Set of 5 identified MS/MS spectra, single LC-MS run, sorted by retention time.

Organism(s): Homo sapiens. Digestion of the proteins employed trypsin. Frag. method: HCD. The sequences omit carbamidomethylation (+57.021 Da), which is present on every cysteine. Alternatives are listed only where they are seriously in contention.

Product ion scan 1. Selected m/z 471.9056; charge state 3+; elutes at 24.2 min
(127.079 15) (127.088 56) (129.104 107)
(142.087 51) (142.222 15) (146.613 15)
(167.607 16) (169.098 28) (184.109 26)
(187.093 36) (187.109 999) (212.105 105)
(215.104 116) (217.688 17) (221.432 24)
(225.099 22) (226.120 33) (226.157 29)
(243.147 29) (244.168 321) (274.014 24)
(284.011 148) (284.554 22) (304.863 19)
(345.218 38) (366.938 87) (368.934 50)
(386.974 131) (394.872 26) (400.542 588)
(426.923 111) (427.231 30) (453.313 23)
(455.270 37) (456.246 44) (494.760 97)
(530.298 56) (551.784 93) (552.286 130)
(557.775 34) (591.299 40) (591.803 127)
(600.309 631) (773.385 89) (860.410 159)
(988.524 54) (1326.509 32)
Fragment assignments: {"y1-H2O": 129.104, "internal PN-CO": 184.109, "a2": 187.109, "internal PN": 212.105, "b2": 215.104, "y2-H2O": 226.157, "internal NK": 243.147, "y2": 244.168, "y3": 345.218, "y12(3+)": 400.542, "internal PNKS": 427.231, "y4-H2O": 455.270, "y4-NH3": 456.246, "y10(2+)": 494.760, "y5": 530.298, "y11(2+)": 551.784, "y12-H2O(2+)": 591.299, "y12-NH3(2+)": 591.803, "y12(2+)": 600.309, "y8": 773.385, "y9": 860.410, "y10": 988.524}
Best candidate: DVPNKSGADGQTPK
Estimated confidence: 99%
Elemental formula: C58H96N18O23
Protein match: Trans-Golgi network integral membrane protein 2 (TGOLN2, O43493)
Protein's organism: Homo sapiens

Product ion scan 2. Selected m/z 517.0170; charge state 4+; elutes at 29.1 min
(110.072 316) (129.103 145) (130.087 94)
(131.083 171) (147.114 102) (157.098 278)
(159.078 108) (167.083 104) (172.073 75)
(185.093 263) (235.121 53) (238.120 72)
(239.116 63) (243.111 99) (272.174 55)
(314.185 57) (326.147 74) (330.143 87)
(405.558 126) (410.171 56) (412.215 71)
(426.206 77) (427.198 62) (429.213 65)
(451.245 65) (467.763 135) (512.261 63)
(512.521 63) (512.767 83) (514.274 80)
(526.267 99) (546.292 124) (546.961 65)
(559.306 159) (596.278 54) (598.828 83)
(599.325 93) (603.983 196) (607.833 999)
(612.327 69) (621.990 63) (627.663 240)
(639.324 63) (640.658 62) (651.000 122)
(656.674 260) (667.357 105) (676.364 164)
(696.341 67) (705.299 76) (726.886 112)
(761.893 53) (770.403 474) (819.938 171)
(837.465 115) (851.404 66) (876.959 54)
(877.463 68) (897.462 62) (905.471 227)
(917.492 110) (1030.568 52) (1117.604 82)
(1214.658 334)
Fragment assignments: {"H immonium": 110.072, "y1-H2O": 129.103, "y1-NH3": 130.087, "internal SA-CO": 131.083, "y1": 147.114, "a2": 157.098, "internal SA": 159.078, "b2-H2O": 167.083, "internal GN": 172.073, "b2": 185.093, "internal HP": 235.121, "b3-H2O": 238.120, "internal TH": 239.116, "internal AGN": 243.111, "internal STH": 326.147, "internal SAGN": 330.143, "y12(3+)": 405.558, "b5-NH3": 410.171, "b9(2+)": 426.206, "b5": 427.198, "y13(3+)": 451.245, "prec-H2O(4+)": 512.521, "prec-NH3(4+)": 512.767, "b6": 526.267, "y6": 546.292, "y16(3+)": 546.961, "y11(2+)": 559.306, "b7-NH3": 596.278, "y12-H2O(2+)": 598.828, "y12-NH3(2+)": 599.325, "y18(3+)": 603.983, "y12(2+)": 607.833, "y19(3+)": 627.663, "y20(3+)": 656.674, "y13-H2O(2+)": 667.357, "y13(2+)": 676.364, "b8-H2O": 696.341, "y14(2+)": 726.886, "y15-NH3(2+)": 761.893, "y15(2+)": 770.403, "y16(2+)": 819.938, "b9": 851.404, "y17(2+)": 876.959, "y17(2+)+i": 877.463, "y18(2+)": 905.471, "y9": 917.492, "y10": 1030.568, "y11": 1117.604, "y12": 1214.658}
Best candidate: PSAGNVSTHPSLSQRPGGSTK
Estimated confidence: 99%
Elemental formula: C85H141N29O31
Protein match: Trans-Golgi network integral membrane protein 2 (TGOLN2, O43493)
Protein's organism: Homo sapiens

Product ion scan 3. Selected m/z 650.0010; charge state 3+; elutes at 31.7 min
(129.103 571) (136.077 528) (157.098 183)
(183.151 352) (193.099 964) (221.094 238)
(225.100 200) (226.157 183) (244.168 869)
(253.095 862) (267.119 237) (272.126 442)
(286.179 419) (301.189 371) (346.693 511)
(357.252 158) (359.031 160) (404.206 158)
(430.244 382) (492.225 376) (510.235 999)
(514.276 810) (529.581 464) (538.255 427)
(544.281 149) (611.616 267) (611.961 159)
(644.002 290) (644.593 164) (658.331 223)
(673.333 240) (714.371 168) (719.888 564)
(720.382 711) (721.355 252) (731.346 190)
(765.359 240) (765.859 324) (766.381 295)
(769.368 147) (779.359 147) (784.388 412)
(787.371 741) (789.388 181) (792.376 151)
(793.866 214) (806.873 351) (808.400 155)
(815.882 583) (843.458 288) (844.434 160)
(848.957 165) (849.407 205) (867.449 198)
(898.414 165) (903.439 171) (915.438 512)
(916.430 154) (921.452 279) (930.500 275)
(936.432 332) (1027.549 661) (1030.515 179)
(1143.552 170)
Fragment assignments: {"y1-H2O": 129.103, "y2-H2O": 226.157, "y2": 244.168, "y3": 357.252, "b7(2+)": 404.206, "b4-H2O": 492.225, "b4": 510.235, "y9(2+)": 514.276, "prec-H2O(3+)": 644.002, "y13(2+)": 719.888, "b6": 720.382, "b14-H2O(2+)": 787.371, "b7-H2O": 789.388, "y7": 843.458, "b8-H2O": 903.439, "b8": 921.452, "y8": 930.500, "y9": 1027.549}
Best candidate: (ac)-DHSKPISNPSDNKELPK
Estimated confidence: 95%
Elemental formula: C83H134N24O30
Protein match: Trans-Golgi network integral membrane protein 2 (TGOLN2, O43493)
Protein's organism: Homo sapiens

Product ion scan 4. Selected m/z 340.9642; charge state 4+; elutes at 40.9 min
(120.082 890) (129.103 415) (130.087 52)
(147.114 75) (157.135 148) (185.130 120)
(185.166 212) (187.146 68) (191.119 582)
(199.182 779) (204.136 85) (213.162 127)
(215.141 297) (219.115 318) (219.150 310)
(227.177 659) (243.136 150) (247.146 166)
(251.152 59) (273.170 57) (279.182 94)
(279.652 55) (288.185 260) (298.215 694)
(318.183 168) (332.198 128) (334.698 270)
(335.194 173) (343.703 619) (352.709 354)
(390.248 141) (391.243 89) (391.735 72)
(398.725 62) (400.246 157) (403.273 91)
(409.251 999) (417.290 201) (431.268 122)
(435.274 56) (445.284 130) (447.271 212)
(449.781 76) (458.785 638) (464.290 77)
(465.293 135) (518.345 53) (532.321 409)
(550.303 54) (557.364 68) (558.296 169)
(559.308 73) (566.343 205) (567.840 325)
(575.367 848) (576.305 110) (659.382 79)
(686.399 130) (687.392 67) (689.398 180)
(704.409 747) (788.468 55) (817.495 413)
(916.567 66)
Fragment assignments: {"F immonium": 120.082, "y1-H2O": 129.103, "y1-NH3": 130.087, "y1": 147.114, "internal IA-CO": 157.135, "internal IA": 185.130, "internal VL-CO": 185.166, "internal AF-CO": 191.119, "a2": 199.182, "internal VL": 213.162, "internal LE-CO": 215.141, "internal AF": 219.115, "internal FV-CO": 219.150, "b2": 227.177, "internal LE": 243.136, "internal FV": 247.146, "y7(3+)": 273.170, "y5-H2O(2+)": 279.182, "y5(2+)": 288.185, "b3": 298.215, "internal AFV": 318.183, "internal IAF": 332.198, "y6-H2O(2+)": 343.703, "y6(2+)": 352.709, "y3": 390.248, "y7-H2O(2+)": 400.246, "y7(2+)": 409.251, "a4": 417.290, "internal IAFV": 431.268, "b4": 445.284, "y8-H2O(2+)": 449.781, "y8(2+)": 458.785, "y4": 518.345, "y9(2+)": 532.321, "y10(2+)": 567.840, "y5": 575.367, "y6-H2O": 686.399, "y6": 704.409, "y7": 817.495, "y8": 916.567}
Best candidate: IIAFVLEGKRSK
Estimated confidence: 99%
Elemental formula: C63H109N17O16
Protein match: Trans-Golgi network integral membrane protein 2 (TGOLN2, O43493)
Protein's organism: Homo sapiens

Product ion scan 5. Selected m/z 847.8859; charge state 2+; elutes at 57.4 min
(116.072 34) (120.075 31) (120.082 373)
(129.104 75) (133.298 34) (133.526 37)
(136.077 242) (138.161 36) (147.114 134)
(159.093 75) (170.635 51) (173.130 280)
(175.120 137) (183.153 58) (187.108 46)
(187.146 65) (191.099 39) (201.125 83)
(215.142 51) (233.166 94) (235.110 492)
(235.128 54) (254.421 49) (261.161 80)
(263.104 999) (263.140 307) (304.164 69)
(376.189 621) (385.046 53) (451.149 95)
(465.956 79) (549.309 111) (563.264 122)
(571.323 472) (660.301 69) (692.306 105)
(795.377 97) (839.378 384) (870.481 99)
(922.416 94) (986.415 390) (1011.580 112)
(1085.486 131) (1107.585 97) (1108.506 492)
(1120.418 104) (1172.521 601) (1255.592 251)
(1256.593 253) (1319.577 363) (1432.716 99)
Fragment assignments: {"F immonium": 120.082, "y1": 175.120, "internal SV": 187.108, "internal FL-CO": 233.166, "a2": 235.110, "internal FL": 261.161, "b2": 263.104, "y2": 304.164, "b3": 376.189, "y4": 563.264, "y10(2+)": 660.301, "y5": 692.306, "y6": 839.378, "y7-CH4SO": 922.416, "y7": 986.415, "y8": 1085.486, "y9": 1172.521, "y10-CH4SO": 1255.592, "y10-CH4SO+i": 1256.593, "y10": 1319.577}
Best candidate: DFLFSVM(ox)FEQMER
Estimated confidence: 99%
Elemental formula: C76H111N17O23S2
Protein match: Calcium uptake protein 2, mitochondrial (MICU2, Q8IYU8)
Protein's organism: Homo sapiens